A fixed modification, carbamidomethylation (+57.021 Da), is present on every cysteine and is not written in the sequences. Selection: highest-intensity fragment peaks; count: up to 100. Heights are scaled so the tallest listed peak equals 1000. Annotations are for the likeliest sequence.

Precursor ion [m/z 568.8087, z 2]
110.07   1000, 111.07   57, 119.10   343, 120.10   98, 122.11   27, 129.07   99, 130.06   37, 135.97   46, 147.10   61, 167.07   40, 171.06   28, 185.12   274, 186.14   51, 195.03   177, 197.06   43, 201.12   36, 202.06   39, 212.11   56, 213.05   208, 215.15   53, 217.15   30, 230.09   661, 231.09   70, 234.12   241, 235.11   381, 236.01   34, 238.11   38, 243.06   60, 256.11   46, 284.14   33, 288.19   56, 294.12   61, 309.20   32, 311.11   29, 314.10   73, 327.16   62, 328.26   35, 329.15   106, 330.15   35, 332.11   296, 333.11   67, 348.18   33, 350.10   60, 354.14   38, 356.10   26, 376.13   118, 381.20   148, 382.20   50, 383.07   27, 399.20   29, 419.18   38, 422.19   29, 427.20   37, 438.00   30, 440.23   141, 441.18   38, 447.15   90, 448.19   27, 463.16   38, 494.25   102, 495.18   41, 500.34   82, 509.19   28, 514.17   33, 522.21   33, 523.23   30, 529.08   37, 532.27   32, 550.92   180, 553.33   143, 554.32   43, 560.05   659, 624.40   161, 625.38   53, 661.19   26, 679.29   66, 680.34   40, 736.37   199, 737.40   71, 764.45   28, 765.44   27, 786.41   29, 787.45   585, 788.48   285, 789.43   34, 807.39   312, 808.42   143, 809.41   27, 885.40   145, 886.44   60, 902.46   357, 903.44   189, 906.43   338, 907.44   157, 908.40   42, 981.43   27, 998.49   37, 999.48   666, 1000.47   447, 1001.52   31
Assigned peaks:
  185.12 y1+ +R[Label:13C(6)15N(4)]
  256.11 y2+ +A
  327.16 y3+ +A
  440.23 y4+ +L
  553.33 y5+ +I
  624.40 y6+ +A
  787.45 y7+ +Y
  902.46 y8+ +D
  999.48 y9+ +P
  500.34 y9++
  235.11 b2+ +HP
  350.10 b3+ +D
  167.07 y1-H2O+
  238.11 y2-H2O+
  309.20 y3-H2O+
  885.40 y8-NH3+
  217.15 b2-H2O+
  332.11 b3-H2O+
  679.29 b6-H2O+
  560.05 prec-H2O++
  135.97 Imm-Y
  441.18 y4+ isotope
  554.32 y5+ isotope
  625.38 y6+ isotope
  788.48 y7+ isotope
  886.44 y8-NH3+ isotope
  903.44 y8+ isotope
  1000.47 y9+ isotope
Possible identities:
1) HPDYAILAAR[Label:13C(6)15N(4)] (confidence 99%)
PTMs: a heavy SILAC label on R10; Molecular formula: C45[13C]6H79N11[15N]4O14; Calculated monoisotopic mass: 1135.6014 Da; Cleavages seen: 9 of 9; Protein: Ribonucleoside-diphosphate reductase large subunit (RRM1, P23921); Taxon: Homo sapiens; Stretches of unproven order: none

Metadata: The sample comes from Homo sapiens. Data were collected on Orbitrap Fusion. Fragment masses are of low resolution, good to about 0.5 m/z.